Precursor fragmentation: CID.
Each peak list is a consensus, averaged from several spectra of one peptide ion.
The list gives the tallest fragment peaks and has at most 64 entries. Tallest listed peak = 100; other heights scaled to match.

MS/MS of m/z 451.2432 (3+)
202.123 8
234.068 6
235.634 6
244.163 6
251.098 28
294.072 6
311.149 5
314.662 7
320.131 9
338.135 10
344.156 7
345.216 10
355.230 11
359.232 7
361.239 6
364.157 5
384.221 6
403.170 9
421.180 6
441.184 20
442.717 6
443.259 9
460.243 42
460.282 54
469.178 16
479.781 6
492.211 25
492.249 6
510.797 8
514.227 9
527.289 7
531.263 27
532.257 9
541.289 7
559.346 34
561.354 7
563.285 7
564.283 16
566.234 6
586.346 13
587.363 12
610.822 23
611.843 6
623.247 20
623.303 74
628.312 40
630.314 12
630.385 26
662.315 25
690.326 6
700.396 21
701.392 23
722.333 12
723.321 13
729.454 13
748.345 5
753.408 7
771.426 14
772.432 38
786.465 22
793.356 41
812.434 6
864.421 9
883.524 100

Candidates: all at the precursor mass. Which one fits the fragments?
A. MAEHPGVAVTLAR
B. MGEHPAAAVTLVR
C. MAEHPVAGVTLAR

Option A, MAEHPGVAVTLAR. Ion matches (b and y): 14 for A, 4 for B and 10 for C.

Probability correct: 0.99
Explained peaks: 359.23: y3 | 364.16: internal EHP | 421.18: internal EHPG | 441.18: a4 | 443.26: y4-NH3 | 460.28: y4 | 469.18: b4 | 510.80: y10^2+ | 559.35: y5 | 566.23: b5 | 610.82: y12^2+ | 623.25: b6 | 630.39: y6 | 722.33: b7 | 729.45: y7 | 786.47: y8 | 793.36: b8 | 883.52: y9